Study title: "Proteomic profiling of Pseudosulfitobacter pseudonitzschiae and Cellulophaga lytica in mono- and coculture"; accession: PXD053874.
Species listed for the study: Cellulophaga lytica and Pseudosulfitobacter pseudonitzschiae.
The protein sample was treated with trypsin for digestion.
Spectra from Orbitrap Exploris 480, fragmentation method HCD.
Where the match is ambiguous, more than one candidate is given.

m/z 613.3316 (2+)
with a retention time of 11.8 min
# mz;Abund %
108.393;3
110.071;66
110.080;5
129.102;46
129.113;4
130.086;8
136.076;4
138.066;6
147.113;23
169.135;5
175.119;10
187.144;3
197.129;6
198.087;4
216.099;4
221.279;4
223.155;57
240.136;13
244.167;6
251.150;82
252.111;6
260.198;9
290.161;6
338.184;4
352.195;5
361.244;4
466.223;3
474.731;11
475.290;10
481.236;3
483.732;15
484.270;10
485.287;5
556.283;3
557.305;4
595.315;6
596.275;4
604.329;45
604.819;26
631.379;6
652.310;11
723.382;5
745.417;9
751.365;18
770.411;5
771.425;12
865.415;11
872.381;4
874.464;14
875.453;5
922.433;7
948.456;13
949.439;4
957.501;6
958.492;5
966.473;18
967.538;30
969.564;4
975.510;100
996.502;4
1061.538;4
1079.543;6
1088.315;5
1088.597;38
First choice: HLTENGVNTIK
How sure: very strong, 99%
PTMs: none
Calculated mass: 1224.6463 Da
Error: +2.0 ppm
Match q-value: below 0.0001
Protein's organism: Cellulophaga lytica
Residues the ladder does not order: none
Matched peaks:
y1	147.11
y2	260.20
y3	361.24
y4	475.29
y6	631.38
y7	745.42
y8	874.46
y9	975.51
y10	1088.60
b2	251.15
b3	352.20
b4	481.24
b6	652.31
b7	751.37
b8	865.42
b9	966.47
b9++	483.73
b10	1079.54
y1-H2O	129.10
y1-NH3	130.09
y9-H2O	957.50
y9-NH3	958.49
b9-H2O	948.46
b9-NH3	949.44
b9-H2O++	474.73
b10-H2O	1061.54
a2	223.16
a7	723.38
prec-H2O++	604.33
prec-NH3++	604.82
internal NT-H2O	198.09
internal NT	216.10
immonium H	110.07